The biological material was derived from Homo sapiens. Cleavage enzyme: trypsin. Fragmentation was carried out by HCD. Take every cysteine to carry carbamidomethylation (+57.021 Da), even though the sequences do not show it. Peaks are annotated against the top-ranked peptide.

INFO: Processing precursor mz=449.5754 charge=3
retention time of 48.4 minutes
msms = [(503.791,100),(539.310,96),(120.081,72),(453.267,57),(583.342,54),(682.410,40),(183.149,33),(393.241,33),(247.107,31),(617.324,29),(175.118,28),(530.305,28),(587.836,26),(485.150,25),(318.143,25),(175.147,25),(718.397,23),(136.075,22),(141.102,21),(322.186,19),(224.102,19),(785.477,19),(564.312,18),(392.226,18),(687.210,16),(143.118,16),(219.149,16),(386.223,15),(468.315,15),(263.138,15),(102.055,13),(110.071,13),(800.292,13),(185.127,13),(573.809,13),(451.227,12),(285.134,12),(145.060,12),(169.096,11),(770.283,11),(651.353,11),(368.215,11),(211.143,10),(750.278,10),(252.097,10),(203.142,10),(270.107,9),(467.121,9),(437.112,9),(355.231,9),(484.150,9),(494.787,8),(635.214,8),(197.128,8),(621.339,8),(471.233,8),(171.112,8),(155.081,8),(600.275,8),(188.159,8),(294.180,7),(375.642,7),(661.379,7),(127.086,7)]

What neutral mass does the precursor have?
That works out to 1345.704 Da: (m/z − 1.00728) × 3.

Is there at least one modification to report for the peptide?
Nope.

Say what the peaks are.
y1 +R at 175.118, y6++ at 368.215, y8++ +GL at 453.267, y9++ +T at 503.791, y10++ +A at 539.310, y11++ +P at 587.836, y11+++ at 392.226, b3 +DGP at 270.107, y5-NH3 at 661.379, y6-NH3 at 718.397, y9-H2O++ at 494.787, y10-H2O++ at 530.305, b3-H2O at 252.097, a2 at 145.060, immonium F at 120.081

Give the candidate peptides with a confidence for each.
DGPATGLGSFLRR, 99%